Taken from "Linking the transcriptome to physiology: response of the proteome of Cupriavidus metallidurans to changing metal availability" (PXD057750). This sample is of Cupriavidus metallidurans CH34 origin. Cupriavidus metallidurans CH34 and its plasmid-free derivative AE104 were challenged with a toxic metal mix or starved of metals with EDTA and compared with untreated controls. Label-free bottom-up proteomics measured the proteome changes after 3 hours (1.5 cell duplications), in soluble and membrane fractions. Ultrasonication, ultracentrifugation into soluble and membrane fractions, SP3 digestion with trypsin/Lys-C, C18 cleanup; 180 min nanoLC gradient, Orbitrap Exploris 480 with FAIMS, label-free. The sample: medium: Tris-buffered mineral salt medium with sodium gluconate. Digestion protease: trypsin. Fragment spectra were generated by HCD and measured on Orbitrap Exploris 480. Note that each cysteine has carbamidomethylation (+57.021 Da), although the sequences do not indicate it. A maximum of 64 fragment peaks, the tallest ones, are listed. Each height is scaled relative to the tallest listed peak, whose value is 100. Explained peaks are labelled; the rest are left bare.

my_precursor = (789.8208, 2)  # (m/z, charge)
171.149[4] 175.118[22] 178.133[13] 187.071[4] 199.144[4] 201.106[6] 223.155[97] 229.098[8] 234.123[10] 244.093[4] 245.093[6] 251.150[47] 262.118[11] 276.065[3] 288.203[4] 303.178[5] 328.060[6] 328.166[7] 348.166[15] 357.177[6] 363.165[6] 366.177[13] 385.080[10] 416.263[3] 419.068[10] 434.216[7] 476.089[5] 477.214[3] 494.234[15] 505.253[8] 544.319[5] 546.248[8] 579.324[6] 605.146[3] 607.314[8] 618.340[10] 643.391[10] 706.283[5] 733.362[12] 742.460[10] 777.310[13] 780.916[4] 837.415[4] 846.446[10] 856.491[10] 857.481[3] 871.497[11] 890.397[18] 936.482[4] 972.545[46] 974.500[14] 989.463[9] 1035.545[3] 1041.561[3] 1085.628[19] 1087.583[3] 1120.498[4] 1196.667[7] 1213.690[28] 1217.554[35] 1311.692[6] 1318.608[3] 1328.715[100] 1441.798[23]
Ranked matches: not identified
Precursor neutral mass: 1577.627 Da